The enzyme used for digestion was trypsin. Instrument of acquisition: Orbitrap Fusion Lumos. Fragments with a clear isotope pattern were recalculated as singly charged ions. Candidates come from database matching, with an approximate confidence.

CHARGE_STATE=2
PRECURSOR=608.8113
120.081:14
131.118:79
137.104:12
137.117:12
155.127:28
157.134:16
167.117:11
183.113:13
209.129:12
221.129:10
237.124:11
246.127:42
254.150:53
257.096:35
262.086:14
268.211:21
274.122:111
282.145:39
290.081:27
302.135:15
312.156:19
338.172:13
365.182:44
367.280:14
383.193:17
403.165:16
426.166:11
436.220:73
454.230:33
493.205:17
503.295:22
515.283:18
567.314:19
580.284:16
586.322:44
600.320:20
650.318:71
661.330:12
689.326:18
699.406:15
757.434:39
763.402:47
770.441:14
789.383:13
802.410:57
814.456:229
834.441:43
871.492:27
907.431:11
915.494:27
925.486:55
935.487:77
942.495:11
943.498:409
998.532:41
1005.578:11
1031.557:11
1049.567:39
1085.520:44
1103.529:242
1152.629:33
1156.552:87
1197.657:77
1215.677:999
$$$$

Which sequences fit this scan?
{"LC[+57.0215]EGFNEVLK[+8.0142]": "confident, 99%"}

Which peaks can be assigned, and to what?
120.081: immonium F; 137.117: y1-H2O; 155.127: y1; 246.127: a2; 268.211: y2; 274.122: b2; 367.280: y3; 403.165: b3; 757.434: y6; 814.456: y7; 925.486: y8-H2O; 943.498: y8; 1085.520: y9-H2O; 1103.529: y9

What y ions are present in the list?
y1, y2, y3, y6, y7, y8 and y9.

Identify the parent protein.
Coiled-coil-helix-coiled-coil-helix domain-containing protein 2 (CHCHD2, Q9Y6H1), residues 133 to 142.

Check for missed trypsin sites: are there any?
None were missed.

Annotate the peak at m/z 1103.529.
At m/z 1103.529: y9, corresponding to the last 9 residues (CEGFNEVLK), charge 1+.